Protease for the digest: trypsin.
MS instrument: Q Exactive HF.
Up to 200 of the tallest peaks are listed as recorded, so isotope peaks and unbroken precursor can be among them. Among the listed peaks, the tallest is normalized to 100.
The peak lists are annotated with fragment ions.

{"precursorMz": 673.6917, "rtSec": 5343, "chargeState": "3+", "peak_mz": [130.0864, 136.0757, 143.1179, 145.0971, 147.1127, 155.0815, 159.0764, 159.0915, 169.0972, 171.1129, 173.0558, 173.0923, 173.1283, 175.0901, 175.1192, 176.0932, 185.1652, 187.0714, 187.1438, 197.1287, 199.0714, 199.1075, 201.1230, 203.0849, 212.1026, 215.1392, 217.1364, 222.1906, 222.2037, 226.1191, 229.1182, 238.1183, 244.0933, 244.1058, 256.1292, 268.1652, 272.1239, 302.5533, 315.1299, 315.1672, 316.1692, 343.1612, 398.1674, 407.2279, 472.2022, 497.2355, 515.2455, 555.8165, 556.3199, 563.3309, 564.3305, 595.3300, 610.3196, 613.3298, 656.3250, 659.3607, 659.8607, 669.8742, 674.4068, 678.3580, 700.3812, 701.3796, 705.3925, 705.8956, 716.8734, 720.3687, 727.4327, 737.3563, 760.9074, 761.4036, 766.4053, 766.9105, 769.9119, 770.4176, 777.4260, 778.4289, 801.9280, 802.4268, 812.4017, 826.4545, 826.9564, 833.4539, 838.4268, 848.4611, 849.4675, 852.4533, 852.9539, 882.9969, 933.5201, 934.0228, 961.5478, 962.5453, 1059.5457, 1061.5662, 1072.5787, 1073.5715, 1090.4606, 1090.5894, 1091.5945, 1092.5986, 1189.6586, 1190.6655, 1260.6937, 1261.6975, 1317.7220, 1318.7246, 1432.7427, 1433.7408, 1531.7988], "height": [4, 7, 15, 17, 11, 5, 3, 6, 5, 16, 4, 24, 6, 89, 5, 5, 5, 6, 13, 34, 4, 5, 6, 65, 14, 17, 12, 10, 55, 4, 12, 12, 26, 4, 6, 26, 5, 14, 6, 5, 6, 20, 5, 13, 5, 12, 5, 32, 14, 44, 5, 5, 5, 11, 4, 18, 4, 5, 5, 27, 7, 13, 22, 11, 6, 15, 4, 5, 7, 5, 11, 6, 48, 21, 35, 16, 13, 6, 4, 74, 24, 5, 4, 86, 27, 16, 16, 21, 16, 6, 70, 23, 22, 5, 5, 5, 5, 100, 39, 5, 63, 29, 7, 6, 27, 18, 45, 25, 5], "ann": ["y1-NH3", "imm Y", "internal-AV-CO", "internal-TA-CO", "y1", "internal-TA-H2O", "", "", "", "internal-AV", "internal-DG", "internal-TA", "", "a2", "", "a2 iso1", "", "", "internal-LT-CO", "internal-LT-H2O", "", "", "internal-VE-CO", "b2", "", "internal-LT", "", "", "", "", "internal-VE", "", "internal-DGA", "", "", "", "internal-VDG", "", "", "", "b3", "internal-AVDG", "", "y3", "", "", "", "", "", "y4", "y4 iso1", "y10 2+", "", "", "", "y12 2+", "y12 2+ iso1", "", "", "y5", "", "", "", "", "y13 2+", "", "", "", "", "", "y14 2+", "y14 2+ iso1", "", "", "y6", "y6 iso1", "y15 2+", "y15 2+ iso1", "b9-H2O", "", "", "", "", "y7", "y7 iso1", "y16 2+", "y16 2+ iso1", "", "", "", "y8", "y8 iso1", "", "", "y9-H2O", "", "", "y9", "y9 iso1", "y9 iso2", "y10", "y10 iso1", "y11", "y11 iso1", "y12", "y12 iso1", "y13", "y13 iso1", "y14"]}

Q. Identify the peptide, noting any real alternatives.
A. AMLTAVDGAVELAVDRPYK (almost certain, 99%)

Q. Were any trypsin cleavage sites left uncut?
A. The peptide contains none.

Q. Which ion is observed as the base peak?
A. That peak, m/z 1090.5894, is y9: the last 9 residues (ELAVDRPYK), charge 1+.

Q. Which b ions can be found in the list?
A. b2 and b3.

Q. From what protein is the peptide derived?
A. Rubisco LSMT substrate-binding domain-containing protein (KK1_034196, A0A151RP58), residues 287 to 305.